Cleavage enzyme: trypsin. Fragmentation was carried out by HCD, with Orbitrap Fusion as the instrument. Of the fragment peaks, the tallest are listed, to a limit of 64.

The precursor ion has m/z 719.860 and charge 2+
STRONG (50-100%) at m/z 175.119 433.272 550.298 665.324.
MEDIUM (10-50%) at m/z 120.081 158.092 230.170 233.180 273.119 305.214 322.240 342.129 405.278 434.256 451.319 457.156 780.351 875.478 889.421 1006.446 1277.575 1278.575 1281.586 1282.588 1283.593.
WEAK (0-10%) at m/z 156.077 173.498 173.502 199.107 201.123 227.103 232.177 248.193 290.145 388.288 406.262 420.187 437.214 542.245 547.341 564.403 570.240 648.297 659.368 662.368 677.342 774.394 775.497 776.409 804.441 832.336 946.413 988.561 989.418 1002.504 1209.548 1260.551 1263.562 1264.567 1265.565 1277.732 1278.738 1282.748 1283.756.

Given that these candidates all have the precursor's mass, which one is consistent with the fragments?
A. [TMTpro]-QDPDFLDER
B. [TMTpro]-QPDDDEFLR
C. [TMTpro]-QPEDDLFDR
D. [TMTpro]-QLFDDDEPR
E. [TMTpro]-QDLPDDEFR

C ([TMTpro]-QPEDDLFDR).

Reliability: almost certain
Assigned peaks: 175.119 y1, 550.298 y4, 433.272 b1, 665.324 y5, 1006.446 y8, 305.214 intact tag, 457.156 internal PEDD, 405.278 a1, 889.421 b5, 780.351 y6, 273.119 y2-NH3, 342.129 internal PED, 120.081 F immonium, 158.092 y1-NH3, 420.187 y3-NH3, 570.240 internal PEDDL, 437.214 y3, 774.394 b4, 290.145 y2, 648.297 y5-NH3, 1002.504 b6, 227.103 internal PE, 989.418 y8-NH3, 659.368 b3, 199.107 internal PE-CO